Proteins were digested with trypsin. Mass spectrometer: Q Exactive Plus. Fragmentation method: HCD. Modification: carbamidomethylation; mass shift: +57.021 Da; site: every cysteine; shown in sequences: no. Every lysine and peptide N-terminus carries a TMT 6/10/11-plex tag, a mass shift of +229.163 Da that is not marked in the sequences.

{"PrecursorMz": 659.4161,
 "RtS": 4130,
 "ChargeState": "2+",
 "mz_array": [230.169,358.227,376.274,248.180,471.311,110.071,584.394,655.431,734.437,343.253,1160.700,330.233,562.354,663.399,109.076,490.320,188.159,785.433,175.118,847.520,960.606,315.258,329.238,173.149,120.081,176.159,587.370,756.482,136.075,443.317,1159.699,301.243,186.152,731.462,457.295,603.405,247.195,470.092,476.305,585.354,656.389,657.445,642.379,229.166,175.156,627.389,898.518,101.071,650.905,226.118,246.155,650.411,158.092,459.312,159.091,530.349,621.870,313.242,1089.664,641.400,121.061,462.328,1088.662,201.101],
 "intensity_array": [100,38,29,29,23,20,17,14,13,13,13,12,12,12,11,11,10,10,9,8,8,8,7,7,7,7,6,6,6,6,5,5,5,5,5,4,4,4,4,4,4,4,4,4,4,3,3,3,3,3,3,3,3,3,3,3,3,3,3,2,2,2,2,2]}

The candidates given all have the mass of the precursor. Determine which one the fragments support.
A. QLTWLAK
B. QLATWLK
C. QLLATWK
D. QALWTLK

C
Matches among the b and y ions: 5 for A, 5 for B, 11 for C and 3 for D.

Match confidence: 99%
Peak labels: 376.274 = y1+; 562.354 = y2+; 663.399 = y3+; 734.437 = y4+; 847.520 = y5+; 960.606 = y6+; 358.227 = b1+; 471.311 = b2+; 584.394 = b3+; 655.431 = b4+; 756.482 = b5+; 330.233 = a1+; 443.317 = a2+; 650.411 = p-H2O++; 650.905 = p-NH3++; 101.071 = immonium Q; 159.091 = immonium W; 230.169 = cleaved tag